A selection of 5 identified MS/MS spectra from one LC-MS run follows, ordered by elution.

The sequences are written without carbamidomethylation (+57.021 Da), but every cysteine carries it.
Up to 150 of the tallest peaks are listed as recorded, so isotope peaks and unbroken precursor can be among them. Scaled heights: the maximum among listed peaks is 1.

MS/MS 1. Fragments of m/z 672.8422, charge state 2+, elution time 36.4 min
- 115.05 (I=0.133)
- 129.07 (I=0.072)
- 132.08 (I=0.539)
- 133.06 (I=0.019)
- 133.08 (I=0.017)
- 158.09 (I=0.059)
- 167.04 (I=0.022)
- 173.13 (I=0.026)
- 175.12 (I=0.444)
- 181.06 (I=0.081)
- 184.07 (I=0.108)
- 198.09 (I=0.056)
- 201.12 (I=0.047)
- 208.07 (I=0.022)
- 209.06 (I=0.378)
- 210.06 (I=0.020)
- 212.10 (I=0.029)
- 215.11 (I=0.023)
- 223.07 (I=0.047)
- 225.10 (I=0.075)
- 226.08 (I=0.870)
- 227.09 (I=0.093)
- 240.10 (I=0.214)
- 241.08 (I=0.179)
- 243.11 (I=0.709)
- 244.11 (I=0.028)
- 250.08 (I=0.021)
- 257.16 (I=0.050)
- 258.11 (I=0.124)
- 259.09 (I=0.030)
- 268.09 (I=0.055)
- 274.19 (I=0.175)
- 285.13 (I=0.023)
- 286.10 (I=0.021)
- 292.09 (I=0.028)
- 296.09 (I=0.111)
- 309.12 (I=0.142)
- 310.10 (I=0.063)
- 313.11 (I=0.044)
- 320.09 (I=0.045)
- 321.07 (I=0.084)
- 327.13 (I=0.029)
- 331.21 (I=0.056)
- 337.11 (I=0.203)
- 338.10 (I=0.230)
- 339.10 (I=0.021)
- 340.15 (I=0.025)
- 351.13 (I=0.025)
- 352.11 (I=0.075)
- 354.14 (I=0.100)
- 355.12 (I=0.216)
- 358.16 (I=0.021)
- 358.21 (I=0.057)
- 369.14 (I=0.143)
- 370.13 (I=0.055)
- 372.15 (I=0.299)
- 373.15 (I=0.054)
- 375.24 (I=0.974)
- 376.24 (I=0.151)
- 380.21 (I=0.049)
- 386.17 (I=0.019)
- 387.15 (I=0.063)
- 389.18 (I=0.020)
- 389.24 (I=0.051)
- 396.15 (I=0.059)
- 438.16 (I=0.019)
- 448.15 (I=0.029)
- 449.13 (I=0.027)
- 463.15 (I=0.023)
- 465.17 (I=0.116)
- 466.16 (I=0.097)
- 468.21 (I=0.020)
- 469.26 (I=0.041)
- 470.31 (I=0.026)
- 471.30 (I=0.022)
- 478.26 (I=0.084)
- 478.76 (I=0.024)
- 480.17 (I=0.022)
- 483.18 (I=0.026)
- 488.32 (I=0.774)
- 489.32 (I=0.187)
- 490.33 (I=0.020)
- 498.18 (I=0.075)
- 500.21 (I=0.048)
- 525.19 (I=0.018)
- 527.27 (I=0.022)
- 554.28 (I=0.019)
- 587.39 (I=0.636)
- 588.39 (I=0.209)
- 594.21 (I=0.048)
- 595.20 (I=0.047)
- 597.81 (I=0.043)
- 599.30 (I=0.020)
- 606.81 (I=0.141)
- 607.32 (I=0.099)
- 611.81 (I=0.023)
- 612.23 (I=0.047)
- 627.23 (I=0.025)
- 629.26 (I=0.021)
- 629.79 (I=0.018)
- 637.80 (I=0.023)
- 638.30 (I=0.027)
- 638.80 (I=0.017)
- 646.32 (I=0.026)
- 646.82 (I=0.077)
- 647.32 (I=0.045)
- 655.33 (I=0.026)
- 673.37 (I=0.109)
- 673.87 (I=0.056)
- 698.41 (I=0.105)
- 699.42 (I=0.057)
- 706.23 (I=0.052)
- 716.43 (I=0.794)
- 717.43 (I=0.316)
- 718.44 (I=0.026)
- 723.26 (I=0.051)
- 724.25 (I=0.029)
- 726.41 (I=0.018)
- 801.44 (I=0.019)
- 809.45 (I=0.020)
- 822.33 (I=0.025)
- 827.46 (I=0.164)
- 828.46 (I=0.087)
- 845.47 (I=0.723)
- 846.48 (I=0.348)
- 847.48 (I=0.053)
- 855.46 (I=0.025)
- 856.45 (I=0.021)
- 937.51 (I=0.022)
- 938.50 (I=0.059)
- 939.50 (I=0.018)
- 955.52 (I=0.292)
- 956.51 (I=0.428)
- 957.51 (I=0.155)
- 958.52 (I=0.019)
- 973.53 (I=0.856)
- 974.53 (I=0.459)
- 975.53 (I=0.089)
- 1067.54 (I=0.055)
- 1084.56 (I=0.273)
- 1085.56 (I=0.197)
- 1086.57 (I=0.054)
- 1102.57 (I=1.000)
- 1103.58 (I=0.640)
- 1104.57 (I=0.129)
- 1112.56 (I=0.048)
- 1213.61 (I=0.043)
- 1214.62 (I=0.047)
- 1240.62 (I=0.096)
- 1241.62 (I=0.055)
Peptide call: NQEQEEVITVR, probability 99%
Peak assignments: y1-NH3+ (158.09), int. TV-CO (173.13), y1+ (175.12), int. TV (201.12), a2+ (215.11), b2-H2O+ (225.10), b2-NH3+ (226.08), b2-NH3+ iso1 (227.09), int. QE-H2O (240.10), int. EE-H2O (241.08), b2+ (243.11), b2+ iso1 (244.11), y2-NH3+ (257.16), int. QE (258.11), int. EE (259.09), y2+ (274.19), int. EEV-H2O (340.15), b3-H2O+ (354.14), b3-NH3+ (355.12), int. EEV (358.16), y3-NH3+ (358.21), int. EQE-H2O (369.14), b3+ (372.15), b3+ iso1 (373.15), y3+ (375.24), y3+ iso1 (376.24), int. QEQ (386.17), int. EQE (387.15), y4-H2O+ (470.31), b4-NH3+ (483.18), y4+ (488.32), y4+ iso1 (489.32), y4+ iso2 (490.33), b4+ (500.21), y5+ (587.39), y5+ iso1 (588.39), y10-H2O++ (606.81), y10-H2O++ iso1 (607.32), b5-NH3+ (612.23), b5+ (629.26), y6-H2O+ (698.41), y6-H2O+ iso1 (699.42), y6+ (716.43), y6+ iso1 (717.43), y6+ iso2 (718.44), y7-H2O+ (827.46), y7-H2O+ iso1 (828.46), y7+ (845.47), y7+ iso1 (846.48), y7+ iso2 (847.48), y8-H2O+ (955.52), y8-NH3+ (956.51), y8-NH3+ iso1 (957.51), y8-NH3+ iso2 (958.52), y8+ (973.53), y8+ iso1 (974.53), y8+ iso2 (975.53), y9-H2O+ (1084.56), y9-H2O+ iso1 (1085.56), y9-H2O+ iso2 (1086.57), y9+ (1102.57), y9+ iso1 (1103.58), y9+ iso2 (1104.57), y10-NH3+ (1213.61)

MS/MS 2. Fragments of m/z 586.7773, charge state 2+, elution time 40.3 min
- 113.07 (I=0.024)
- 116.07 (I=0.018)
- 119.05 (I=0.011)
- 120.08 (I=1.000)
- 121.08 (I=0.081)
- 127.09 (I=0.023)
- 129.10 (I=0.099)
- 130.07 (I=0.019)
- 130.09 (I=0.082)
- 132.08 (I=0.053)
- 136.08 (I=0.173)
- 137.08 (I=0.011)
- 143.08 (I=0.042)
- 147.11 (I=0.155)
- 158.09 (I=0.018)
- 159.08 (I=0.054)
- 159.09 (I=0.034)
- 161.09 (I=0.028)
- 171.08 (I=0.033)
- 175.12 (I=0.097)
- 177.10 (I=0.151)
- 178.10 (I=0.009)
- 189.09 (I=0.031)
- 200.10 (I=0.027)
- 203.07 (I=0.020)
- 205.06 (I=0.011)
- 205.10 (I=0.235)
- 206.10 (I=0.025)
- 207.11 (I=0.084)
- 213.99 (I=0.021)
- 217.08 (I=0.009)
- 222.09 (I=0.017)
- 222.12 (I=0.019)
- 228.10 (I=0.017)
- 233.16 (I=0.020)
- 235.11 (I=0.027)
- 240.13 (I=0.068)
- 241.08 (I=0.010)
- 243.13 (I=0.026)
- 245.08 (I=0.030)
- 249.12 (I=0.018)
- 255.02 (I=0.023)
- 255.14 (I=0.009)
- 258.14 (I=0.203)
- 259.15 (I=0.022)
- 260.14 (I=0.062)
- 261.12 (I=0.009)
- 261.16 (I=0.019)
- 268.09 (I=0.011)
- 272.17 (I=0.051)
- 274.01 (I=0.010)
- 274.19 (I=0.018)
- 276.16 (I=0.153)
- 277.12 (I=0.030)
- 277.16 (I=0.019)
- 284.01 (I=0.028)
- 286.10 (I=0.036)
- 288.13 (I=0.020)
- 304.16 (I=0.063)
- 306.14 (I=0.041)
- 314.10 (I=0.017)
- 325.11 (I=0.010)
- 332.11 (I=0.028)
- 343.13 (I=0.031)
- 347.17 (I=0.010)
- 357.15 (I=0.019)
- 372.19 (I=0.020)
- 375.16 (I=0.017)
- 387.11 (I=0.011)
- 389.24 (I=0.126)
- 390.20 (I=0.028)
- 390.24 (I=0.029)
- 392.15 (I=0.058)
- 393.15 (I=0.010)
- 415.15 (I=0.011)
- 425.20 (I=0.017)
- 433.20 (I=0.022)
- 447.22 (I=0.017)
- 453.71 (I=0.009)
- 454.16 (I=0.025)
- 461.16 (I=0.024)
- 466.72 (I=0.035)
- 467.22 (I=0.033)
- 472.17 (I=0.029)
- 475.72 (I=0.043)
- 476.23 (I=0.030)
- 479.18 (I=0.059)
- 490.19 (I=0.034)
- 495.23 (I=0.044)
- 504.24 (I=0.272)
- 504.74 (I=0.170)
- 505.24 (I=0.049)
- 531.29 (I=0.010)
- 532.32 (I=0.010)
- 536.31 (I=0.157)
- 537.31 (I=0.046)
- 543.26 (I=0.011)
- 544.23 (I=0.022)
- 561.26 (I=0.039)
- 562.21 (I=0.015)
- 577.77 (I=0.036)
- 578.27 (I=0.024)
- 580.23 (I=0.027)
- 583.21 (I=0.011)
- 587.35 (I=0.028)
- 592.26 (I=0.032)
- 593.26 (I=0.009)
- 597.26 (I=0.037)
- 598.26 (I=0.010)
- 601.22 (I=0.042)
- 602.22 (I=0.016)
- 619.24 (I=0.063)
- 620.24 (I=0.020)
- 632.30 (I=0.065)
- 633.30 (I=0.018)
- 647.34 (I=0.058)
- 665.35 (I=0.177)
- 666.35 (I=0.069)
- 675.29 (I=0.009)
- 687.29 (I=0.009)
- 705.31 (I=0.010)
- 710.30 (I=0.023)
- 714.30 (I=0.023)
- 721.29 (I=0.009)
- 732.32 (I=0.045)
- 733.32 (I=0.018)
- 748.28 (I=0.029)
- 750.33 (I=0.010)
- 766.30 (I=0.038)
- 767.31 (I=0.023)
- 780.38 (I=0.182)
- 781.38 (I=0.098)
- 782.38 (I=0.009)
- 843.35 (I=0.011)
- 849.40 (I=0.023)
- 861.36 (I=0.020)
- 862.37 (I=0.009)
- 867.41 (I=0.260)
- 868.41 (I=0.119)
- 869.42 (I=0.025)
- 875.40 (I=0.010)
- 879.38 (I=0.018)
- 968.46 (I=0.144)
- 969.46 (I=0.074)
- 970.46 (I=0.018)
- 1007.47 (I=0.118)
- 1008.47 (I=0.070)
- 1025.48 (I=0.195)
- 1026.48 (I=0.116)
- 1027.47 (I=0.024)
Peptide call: FGTSDEFIEK, probability 99%
Peak assignments: imm(F) (120.08), imm(F) iso1 (121.08), y1-H2O+ (129.10), y1-NH3+ (130.09), y1+ (147.11), int. GT (159.08), int. TS-CO (161.09), int. TS-H2O (171.08), a2+ (177.10), a2+ iso1 (178.10), int. TS (189.09), int. SD (203.07), b2+ (205.10), b2+ iso1 (206.10), int. DE-CO (217.08), int. FI-CO (233.16), int. IE (243.13), int. DE (245.08), int. EF-CO (249.12), y2-H2O+ (258.14), y2-H2O+ iso1 (259.15), int. FI (261.16), y2+ (276.16), int. EF (277.12), y2+ iso1 (277.16), b3-H2O+ (288.13), b3+ (306.14), int. SDE-H2O (314.10), int. SDE (332.11), int. EFI-H2O (372.19), b4-H2O+ (375.16), y3+ (389.24), int. EFI (390.20), y3+ iso1 (390.24), int. DEF (392.15), int. DEF iso1 (393.15), y7-H2O++ (425.20), y8-H2O++ (475.72), y8-H2O++ iso1 (476.23), int. SDEF (479.18), b5-H2O+ (490.19), y9-H2O++ (504.24), y9-H2O++ iso1 (504.74), y9-H2O++ iso2 (505.24), y4+ (536.31), y4+ iso1 (537.31), precursor-H2O++ (577.77), precursor-NH3++ (578.27), b6-H2O+ (619.24), b6-H2O+ iso1 (620.24), y5-H2O+ (647.34), y5+ (665.35), y5+ iso1 (666.35), b7-H2O+ (766.30), b7-H2O+ iso1 (767.31), y6+ (780.38), y6+ iso1 (781.38), y6+ iso2 (782.38), y7-H2O+ (849.40), y7+ (867.41), y7+ iso1 (868.41), y7+ iso2 (869.42), y8+ (968.46), y8+ iso1 (969.46), y8+ iso2 (970.46), y9-H2O+ (1007.47), y9-H2O+ iso1 (1008.47), y9+ (1025.48), y9+ iso1 (1026.48)

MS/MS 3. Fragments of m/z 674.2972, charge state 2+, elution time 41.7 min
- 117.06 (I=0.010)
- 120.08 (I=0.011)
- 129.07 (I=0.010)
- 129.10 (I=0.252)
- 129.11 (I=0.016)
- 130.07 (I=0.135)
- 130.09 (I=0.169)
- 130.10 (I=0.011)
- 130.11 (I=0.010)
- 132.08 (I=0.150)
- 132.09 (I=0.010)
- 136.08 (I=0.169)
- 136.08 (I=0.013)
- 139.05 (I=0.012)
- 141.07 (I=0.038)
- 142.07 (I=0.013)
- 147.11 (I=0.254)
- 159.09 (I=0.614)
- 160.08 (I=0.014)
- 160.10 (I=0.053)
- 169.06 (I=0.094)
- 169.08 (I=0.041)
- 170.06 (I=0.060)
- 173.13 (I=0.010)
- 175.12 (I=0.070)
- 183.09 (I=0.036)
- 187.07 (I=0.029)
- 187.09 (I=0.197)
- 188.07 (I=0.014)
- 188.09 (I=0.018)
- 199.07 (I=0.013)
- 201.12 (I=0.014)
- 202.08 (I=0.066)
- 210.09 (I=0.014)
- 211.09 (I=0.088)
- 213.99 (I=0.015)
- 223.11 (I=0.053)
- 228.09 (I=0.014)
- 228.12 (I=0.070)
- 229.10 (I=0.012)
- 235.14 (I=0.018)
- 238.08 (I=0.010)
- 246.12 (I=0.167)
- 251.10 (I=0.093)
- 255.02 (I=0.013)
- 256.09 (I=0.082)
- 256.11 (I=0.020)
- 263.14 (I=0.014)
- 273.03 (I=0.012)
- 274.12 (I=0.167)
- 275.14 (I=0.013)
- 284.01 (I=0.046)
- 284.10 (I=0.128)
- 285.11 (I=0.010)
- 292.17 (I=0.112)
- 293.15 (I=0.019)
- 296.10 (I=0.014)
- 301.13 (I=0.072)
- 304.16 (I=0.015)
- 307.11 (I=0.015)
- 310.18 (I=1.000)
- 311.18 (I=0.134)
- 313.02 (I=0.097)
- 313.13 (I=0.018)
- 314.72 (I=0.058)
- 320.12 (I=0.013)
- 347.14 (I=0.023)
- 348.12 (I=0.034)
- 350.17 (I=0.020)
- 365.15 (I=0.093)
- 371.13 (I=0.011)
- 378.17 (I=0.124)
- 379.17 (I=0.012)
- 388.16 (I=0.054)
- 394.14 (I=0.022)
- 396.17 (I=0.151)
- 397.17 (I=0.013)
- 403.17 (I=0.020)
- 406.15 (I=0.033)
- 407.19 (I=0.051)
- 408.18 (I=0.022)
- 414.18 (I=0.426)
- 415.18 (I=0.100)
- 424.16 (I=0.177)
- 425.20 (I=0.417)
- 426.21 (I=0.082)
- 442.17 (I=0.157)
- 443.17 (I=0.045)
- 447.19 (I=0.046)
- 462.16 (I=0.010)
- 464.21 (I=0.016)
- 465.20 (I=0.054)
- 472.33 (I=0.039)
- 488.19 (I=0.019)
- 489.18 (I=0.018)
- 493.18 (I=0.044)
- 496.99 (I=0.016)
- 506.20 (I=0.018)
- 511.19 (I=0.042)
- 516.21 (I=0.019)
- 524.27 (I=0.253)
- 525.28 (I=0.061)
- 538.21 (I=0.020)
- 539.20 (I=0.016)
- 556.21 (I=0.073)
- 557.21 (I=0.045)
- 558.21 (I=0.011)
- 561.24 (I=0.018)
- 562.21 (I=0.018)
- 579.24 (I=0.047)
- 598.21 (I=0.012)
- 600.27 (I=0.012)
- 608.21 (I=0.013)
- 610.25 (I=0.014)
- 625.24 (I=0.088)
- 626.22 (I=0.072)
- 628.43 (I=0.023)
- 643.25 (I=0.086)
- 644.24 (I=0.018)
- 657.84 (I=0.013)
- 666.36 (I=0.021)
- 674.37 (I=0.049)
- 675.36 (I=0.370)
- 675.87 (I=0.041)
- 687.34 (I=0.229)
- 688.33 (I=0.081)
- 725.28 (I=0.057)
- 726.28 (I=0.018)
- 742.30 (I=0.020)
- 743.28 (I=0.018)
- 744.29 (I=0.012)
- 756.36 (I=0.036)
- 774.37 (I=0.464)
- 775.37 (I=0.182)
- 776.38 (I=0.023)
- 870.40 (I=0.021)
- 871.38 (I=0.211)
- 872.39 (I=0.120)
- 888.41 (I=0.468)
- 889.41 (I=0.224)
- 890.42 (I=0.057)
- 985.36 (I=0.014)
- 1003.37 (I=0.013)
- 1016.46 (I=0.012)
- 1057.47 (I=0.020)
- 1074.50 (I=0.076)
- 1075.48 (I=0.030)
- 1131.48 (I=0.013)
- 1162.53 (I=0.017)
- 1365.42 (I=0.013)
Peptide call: EGSWNSYVDYK, probability 99%
Peak assignments: y1-H2O+ (129.10), y1-NH3+ (130.09), imm(Y) (136.08), y1+ (147.11), imm(W) (159.09), imm(W) iso1 (160.10), b2-H2O+ (169.06), b2+ (187.07), int. NS (202.08), int. SY-CO (223.11), int. YV-CO (235.14), int. SY (251.10), b3-H2O+ (256.09), int. YV (263.14), y2-H2O+ (292.17), y2-NH3+ (293.15), int. WN (301.13), y2+ (310.18), y2+ iso1 (311.18), int. NSY-H2O (347.14), int. SYV (350.17), int. NSY (365.15), int. YVD (378.17), int. YVD iso1 (379.17), int. SWN (388.16), y3-H2O+ (407.19), y3-NH3+ (408.18), y3+ (425.20), y3+ iso1 (426.21), b4-H2O+ (442.17), b4-H2O+ iso1 (443.17), int. NSYV (464.21), int. SYVD (465.20), y4+ (524.27), y4+ iso1 (525.28), b5-H2O+ (556.21), b5-H2O+ iso1 (557.21), b6-H2O+ (643.25), y5+ (687.34), y5+ iso1 (688.33), y6-H2O+ (756.36), y6+ (774.37), y6+ iso1 (775.37), y6+ iso2 (776.38), y7-H2O+ (870.40), y7-NH3+ (871.38), y7-NH3+ iso1 (872.39), y7+ (888.41), y7+ iso1 (889.41), y7+ iso2 (890.42), y8-NH3+ (1057.47), y8+ (1074.50)

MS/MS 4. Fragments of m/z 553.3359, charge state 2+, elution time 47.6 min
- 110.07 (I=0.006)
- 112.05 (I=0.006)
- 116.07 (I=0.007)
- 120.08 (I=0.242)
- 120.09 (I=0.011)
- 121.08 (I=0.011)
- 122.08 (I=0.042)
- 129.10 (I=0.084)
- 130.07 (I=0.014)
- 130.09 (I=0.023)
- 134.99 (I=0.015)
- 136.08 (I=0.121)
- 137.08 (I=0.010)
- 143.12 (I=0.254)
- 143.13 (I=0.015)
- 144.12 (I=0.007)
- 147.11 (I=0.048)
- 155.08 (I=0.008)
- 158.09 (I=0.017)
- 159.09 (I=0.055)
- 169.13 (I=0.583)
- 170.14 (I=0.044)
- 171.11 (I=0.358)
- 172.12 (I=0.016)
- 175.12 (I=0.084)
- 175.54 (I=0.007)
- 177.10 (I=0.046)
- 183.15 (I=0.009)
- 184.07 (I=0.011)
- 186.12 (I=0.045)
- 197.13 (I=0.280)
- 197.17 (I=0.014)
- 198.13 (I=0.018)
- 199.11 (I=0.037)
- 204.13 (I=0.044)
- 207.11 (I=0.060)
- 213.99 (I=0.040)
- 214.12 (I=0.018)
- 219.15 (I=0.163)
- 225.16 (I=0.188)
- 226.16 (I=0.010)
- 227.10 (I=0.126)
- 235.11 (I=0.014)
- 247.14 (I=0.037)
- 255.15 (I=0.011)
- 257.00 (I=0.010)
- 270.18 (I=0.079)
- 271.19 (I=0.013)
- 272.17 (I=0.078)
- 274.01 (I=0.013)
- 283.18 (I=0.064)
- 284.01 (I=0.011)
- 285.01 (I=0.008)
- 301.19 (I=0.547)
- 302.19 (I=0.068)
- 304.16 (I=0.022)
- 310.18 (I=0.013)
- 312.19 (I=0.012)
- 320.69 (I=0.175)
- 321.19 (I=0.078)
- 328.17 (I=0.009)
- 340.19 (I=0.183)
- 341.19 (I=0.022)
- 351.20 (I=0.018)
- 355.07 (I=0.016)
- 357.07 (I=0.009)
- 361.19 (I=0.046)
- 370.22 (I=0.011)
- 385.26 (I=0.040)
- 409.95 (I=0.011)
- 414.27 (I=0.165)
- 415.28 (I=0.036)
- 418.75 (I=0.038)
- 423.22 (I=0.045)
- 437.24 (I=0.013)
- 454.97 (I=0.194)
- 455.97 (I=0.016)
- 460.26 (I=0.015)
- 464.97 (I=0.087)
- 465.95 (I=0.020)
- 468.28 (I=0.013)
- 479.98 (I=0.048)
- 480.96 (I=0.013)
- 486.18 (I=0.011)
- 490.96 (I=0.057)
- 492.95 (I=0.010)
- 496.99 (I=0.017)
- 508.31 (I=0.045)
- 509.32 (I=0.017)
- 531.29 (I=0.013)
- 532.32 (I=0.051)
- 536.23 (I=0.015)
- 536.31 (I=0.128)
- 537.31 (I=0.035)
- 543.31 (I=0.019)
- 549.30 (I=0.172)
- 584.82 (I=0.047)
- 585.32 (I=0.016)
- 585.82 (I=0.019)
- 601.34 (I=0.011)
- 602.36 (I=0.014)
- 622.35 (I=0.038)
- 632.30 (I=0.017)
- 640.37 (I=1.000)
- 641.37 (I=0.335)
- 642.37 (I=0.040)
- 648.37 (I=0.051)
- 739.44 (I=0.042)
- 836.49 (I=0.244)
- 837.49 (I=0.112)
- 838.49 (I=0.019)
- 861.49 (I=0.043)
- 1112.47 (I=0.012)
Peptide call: GLVPVPELPGK, probability 99%
Peak assignments: y1-H2O+ (129.10), y1-NH3+ (130.09), a2+ (143.12), a2+ iso1 (144.12), y1+ (147.11), int. PG (155.08), int. VP-CO (169.13), int. VP-CO iso1 (170.14), b2+ (171.11), b2+ iso1 (172.12), y2-H2O+ (186.12), int. VP (197.13), int. VP iso1 (198.13), int. PE-CO (199.11), y2+ (204.13), int. PE (227.10), b3+ (270.18), b3+ iso1 (271.19), y3-H2O+ (283.18), y3+ (301.19), y3+ iso1 (302.19), y6++ (320.69), y6++ iso1 (321.19), int. PEL (340.19), int. PEL iso1 (341.19), y7++ (370.22), y4+ (414.27), y4+ iso1 (415.28), y8++ (418.75), int. PVPE (423.22), int. PELP (437.24), y9++ (468.28), int. PVPEL (536.31), int. PVPEL iso1 (537.31), y5+ (543.31), y6-H2O+ (622.35), y6+ (640.37), y6+ iso1 (641.37), y6+ iso2 (642.37), y7+ (739.44), y8+ (836.49), y8+ iso1 (837.49), y8+ iso2 (838.49)

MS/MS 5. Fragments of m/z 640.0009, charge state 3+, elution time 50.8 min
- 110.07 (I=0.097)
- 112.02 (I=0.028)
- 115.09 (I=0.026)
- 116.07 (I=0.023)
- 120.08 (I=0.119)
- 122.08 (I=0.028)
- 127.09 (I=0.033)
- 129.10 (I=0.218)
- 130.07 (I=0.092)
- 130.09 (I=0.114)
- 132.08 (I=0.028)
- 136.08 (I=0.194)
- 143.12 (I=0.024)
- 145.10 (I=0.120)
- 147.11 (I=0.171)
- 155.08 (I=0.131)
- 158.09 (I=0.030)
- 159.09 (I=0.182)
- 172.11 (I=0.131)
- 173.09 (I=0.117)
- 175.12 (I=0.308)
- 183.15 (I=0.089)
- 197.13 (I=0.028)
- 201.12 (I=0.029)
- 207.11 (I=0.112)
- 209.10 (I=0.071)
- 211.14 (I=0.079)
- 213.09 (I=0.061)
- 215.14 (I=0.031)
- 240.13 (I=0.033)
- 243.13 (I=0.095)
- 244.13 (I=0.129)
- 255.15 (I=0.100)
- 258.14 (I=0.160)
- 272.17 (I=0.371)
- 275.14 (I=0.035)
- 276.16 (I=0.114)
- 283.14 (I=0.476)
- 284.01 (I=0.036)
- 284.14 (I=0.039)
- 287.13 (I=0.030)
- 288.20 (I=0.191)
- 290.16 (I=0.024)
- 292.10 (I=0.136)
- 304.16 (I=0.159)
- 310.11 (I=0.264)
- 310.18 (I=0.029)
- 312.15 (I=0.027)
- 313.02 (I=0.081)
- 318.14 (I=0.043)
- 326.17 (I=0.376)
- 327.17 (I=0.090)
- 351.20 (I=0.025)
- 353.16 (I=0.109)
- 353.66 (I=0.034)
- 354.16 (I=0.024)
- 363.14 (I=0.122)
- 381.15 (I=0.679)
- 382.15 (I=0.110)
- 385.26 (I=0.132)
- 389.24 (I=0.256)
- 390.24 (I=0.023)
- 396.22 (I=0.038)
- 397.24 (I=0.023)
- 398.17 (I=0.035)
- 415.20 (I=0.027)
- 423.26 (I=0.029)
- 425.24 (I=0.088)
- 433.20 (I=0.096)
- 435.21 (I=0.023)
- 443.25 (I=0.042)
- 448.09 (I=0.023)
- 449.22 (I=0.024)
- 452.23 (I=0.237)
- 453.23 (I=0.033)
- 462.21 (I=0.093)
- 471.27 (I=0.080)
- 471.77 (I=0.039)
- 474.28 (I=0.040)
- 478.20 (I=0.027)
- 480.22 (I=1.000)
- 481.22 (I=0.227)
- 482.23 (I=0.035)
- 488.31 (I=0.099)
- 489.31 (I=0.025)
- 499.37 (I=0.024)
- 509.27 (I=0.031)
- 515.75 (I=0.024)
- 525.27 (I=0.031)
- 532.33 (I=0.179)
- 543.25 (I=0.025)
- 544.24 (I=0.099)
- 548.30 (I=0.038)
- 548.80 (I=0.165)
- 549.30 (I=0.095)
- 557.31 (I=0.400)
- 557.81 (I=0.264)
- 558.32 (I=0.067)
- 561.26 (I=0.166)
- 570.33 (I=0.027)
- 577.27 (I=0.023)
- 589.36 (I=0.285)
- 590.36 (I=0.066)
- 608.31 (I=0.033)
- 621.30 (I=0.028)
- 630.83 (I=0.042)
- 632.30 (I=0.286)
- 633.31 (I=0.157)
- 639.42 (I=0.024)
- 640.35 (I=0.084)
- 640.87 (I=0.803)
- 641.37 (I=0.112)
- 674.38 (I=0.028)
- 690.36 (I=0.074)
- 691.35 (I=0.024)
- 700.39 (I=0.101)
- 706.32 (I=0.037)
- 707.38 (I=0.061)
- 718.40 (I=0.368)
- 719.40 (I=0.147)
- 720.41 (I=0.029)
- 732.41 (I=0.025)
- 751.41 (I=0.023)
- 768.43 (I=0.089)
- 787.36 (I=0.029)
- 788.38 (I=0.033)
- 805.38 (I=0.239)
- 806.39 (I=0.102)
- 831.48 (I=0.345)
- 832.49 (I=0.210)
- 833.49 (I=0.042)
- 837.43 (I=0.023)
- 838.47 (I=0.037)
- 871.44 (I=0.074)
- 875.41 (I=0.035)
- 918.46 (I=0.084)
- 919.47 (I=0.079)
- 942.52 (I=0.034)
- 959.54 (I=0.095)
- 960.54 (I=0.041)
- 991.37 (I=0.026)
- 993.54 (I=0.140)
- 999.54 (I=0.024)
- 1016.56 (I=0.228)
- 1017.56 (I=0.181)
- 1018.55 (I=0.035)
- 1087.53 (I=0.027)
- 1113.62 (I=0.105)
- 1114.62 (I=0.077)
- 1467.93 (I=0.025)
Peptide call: GDHAVPLDPGQLETVLEK, probability 99%
Peak assignments: imm(H) (110.07), int. PG-CO (127.09), y1-H2O+ (129.10), y2-NH3++ (130.07), y1-NH3+ (130.09), y1+ (147.11), int. PG (155.08), int. PL-CO (183.15), int. VP (197.13), int. TV (201.12), int. HA (209.10), int. PL (211.14), int. DP (213.09), int. LE-CO (215.14), int. LE (243.13), y2-H2O+ (258.14), y2+ (276.16), int. PGQ (283.14), int. PGQ iso1 (284.14), b3-H2O+ (292.10), b3+ (310.11), int. PLD (326.17), int. PLD iso1 (327.17), a4+ (353.16), a4+ iso1 (354.16), b4-H2O+ (363.14), b4+ (381.15), b4+ iso1 (382.15), y3+ (389.24), y3+ iso1 (390.24), int. PGQL (396.22), int. DPGQ (398.17), int. VPLD (425.24), int. LETV (443.25), a5+ (452.23), a5+ iso1 (453.23), b5-H2O+ (462.21), y8-H2O++ (471.27), y8-H2O++ iso1 (471.77), b5+ (480.22), b5+ iso1 (481.22), b5+ iso2 (482.23), y4+ (488.31), int. PGQLE (525.27), y10-H2O++ (548.30), y10-NH3++ (548.80), y10-NH3++ iso1 (549.30), y10++ (557.31), y10++ iso1 (557.81), y10++ iso2 (558.32), b6+ (577.27), y5+ (589.36), y5+ iso1 (590.36), int. PLDPGQ (608.31), b7+ (690.36), y6-H2O+ (700.39), y6+ (718.40), y6+ iso1 (719.40), y6+ iso2 (720.41), b8+ (805.38), b8+ iso1 (806.39), y7+ (831.48), y7+ iso1 (832.49), y7+ iso2 (833.49), y8-NH3+ (942.52), y8+ (959.54), y8+ iso1 (960.54), y9-NH3+ (999.54), y9+ (1016.56), b11+ (1087.53), y10+ (1113.62), y10+ iso1 (1114.62)

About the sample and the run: The sample derives from Homo sapiens. Spectra were acquired by HCD fragmentation.